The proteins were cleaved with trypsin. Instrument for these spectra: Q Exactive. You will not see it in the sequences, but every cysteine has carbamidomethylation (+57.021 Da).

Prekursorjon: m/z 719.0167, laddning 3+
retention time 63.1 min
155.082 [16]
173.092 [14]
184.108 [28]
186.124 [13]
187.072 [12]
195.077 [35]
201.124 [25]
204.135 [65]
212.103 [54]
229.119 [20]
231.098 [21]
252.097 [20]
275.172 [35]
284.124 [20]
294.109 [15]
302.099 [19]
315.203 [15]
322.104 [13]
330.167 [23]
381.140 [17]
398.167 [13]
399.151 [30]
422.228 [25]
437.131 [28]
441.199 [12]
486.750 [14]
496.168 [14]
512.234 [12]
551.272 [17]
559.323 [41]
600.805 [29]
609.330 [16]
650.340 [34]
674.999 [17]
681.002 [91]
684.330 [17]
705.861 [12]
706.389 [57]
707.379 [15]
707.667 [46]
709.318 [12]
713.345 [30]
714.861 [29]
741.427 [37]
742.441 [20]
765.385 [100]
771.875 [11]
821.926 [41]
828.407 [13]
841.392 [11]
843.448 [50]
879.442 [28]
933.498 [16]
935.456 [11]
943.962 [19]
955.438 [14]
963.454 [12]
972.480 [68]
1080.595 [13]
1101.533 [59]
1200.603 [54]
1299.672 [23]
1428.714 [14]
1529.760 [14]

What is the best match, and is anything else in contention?
NPGEDITEVVEEHFGNLAGK
Confidence: 0.99

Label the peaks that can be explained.
765.385: y14²⁺, 681.002: y19³⁺, 204.135: y2, 1101.533: y10, 706.389: y7, 1200.603: y11, 212.103: b2, 843.448: y8, 821.926: y15²⁺, 559.323: y6, 195.077: b2-NH3, 275.172: y3, 650.340: y12²⁺, 399.151: int(PGED), 713.345: parent-NH3³⁺, 600.805: y11²⁺, 714.861: y13²⁺, 184.108: a2, 879.442: y16²⁺, 422.228: y8²⁺, 201.124: int(DI-CO), 1299.672: y12, 330.167: int(DIT), 231.098: int(TE), 284.124: int(PGE), 229.119: int(DI), 252.097: b3-NH3, 302.099: int(GED), 943.962: y17²⁺, 551.272: y10²⁺, 381.140: b4-NH3, 155.082: int(PG), 955.438: b9, 1529.760: y14, 496.168: b5-NH3, 486.750: y9²⁺, 1428.714: y13, 398.167: b4, 186.124: y2-H2O, 512.234: int(PGEDI), 709.318: b7-H2O, 187.072: int(GE), 705.861: y13-H2O²⁺, 935.456: y17-NH3²⁺